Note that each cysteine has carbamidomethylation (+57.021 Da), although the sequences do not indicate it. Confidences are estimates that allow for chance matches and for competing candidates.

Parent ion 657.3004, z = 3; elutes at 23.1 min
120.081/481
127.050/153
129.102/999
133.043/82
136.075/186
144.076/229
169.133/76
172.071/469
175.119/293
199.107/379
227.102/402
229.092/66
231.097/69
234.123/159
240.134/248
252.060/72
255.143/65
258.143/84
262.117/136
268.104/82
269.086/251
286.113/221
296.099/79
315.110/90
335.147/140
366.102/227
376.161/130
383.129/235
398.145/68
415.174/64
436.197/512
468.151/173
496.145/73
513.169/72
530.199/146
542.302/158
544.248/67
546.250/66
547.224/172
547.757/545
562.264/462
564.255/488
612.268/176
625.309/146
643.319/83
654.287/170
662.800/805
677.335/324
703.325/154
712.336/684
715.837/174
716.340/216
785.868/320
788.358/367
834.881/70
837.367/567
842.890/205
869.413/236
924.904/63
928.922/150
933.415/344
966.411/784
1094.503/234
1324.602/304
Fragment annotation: y1 (175.119), y2 (335.147), y3 (436.197), y4 (564.255), y5 (677.335), y6 (837.367), y7 (966.411), y8 (1094.503), y8^2+ (547.757), y10 (1324.602), y10^2+ (662.800), y11^2+ (712.336), y12^2+ (785.868), y13^2+ (842.890), y13^3+ (562.264), b2 (172.071), b3 (286.113), b5 (547.224), y4-H2O (546.250), y10-NH3^2+ (654.287), y11-H2O^2+ (703.325), b3-H2O (268.104), b3-NH3 (269.086), b4-NH3 (383.129), b5-NH3 (530.199), a2 (144.076), internal NN (229.092), internal TE (231.097), internal NF-CO (234.123), internal EK-H2O (240.134), internal EK (258.143), internal NF (262.117), internal NNF (376.161), immonium F (120.081), immonium C(cam) (133.043)
Peptide call: NGNNFVTEKECLQTCR - firm
Mods: only the fixed ones
Molecular formula: C79H128N26O29S2
Calculated monoisotopic mass: 1968.8782 Da
Precursor error: +0.6 ppm
Intensity explained: 66%
Cleavages seen: 13 of 15
Protein: Protein AMBP (AMBP, P02760)
Position in protein: 267-282
Organism: Homo sapiens
Observed mass: 1968.879 Da
Residues the ladder does not order: N1-G2, T7-E8

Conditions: The sample material stems from Homo sapiens. Frag. method: HCD.